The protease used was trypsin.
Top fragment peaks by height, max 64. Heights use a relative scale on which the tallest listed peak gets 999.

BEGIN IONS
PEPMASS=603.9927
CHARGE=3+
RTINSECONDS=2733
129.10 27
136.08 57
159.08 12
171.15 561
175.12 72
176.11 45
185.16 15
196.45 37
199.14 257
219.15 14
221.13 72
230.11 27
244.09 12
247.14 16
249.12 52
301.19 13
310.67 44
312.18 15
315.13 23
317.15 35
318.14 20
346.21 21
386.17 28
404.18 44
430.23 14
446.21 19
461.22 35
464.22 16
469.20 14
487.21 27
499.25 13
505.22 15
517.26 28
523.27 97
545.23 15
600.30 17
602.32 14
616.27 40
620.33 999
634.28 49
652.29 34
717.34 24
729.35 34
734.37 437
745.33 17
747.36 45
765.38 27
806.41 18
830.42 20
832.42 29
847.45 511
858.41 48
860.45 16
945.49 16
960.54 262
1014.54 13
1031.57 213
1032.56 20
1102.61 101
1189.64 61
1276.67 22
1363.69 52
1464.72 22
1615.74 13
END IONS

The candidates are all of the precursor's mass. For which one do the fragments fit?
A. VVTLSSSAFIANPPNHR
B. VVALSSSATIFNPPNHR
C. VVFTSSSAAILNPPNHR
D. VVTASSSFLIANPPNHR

Option C.

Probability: 99%
Identified fragments:
mz,ion
159.08,int SA
171.15,a2
175.12,y1
199.14,b2
219.15,int VF-CO
221.13,int FT-CO
230.11,int SAA
247.14,int VF
249.12,int FT
310.67,y5^2
312.18,y2
317.15,int SSAA
346.21,b3
523.27,y4
620.33,y5
717.34,y6-NH3
734.37,y6
806.41,y15^2
830.42,y7-NH3
832.42,b9-H2O
847.45,y7
945.49,b10-H2O
960.54,y8
1014.54,y9-NH3
1031.57,y9
1102.61,y10
1189.64,y11
1276.67,y12
1363.69,y13